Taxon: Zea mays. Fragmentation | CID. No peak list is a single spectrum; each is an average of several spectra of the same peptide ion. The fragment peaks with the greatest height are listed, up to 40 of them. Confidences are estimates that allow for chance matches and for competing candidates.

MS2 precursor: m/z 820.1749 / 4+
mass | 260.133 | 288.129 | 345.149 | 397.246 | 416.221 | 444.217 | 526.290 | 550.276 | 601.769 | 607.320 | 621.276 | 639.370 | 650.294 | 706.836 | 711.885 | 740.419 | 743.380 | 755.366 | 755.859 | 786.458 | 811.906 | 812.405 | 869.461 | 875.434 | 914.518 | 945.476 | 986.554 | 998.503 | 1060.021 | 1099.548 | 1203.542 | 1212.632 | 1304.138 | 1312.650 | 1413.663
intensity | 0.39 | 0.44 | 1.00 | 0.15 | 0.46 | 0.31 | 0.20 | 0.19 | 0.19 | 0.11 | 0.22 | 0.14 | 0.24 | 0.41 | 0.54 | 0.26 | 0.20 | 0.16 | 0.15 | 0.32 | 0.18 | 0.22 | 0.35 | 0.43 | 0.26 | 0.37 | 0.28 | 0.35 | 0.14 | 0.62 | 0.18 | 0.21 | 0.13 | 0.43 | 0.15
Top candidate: TWGVPIPVFYHVDSQEPLITEETIEHIK (prob. 0.90)
Modifications: none
Theoretical neutral mass: 3276.6707 Da
Cleavages seen: 13 of 27
Order not fixed by the main ion series: T1-W2, P5-I6, P7-E16, P17-L18, H26-K28
Peaks accounted for: y3 +HIK 397.25, y4 +E 526.29, y5 +I 639.37, y6 +T 740.42, y7 +E 869.46, y8 +E 998.50, y9 +T 1099.55, y9^2 550.28, y10 +I 1212.63, y12^2 +PL 711.89, y22^2 1312.65, y22^3 875.43, y24^3 +PI 945.48, b2 +TW 288.13, b3 +G 345.15, b4 +V 444.22, y22-NH3^2 1304.14, a2 260.13, a4 416.22, internal PVFYHV 743.38